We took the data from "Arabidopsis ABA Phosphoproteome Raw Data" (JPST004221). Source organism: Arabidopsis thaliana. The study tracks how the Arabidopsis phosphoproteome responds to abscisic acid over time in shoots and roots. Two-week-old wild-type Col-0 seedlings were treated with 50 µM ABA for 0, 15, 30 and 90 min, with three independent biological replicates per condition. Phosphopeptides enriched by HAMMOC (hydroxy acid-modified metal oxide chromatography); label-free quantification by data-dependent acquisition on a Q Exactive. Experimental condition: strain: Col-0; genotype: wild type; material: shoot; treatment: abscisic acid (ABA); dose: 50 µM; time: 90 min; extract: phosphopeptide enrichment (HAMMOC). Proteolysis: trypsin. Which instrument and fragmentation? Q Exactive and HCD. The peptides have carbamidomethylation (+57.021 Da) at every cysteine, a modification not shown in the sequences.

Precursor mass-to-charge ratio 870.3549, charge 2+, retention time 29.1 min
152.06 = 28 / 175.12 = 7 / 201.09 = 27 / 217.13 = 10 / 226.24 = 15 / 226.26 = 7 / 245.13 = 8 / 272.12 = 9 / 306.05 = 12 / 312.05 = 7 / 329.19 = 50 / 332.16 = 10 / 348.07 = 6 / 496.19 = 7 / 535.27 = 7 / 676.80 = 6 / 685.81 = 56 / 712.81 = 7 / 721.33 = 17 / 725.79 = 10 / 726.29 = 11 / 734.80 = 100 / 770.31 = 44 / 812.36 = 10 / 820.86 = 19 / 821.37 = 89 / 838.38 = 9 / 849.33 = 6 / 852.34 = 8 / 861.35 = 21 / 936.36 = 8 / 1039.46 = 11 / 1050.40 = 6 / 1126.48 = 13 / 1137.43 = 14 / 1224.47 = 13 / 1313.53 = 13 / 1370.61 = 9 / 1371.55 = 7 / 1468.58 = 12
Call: AEAPFSSNSSEHS(+79.97)PGR (0.99)
Molecular formula: C68H103N22O30P
Calculated mass: 1738.6948 Da
Residues the ladder does not order: A1-E2, P4-F5, S10-H12, P14-G15
Peaks accounted for:
ion	m/z
y1	175.12
b2	201.09
int. PF-CO	217.13
int. PF	245.13
b3	272.12
y3	329.19
int. PFS	332.16
y4	496.19
y5-H3PO4	535.27
y13-H3PO4^2	685.81
y14-H3PO4^2	721.33
y13-H2O^2	725.79
y13-NH3^2	726.29
y13^2	734.80
y14^2	770.31
parent-H3PO4^2	821.37
y8-H3PO4	838.38
y7	849.33
parent-H2O^2	861.35
y8	936.36
y10-H3PO4	1039.46
y9	1050.40
y11-H3PO4	1126.48
y10	1137.43
y11	1224.47
b13-H3PO4	1313.53
y13-H3PO4	1370.61
y13	1468.58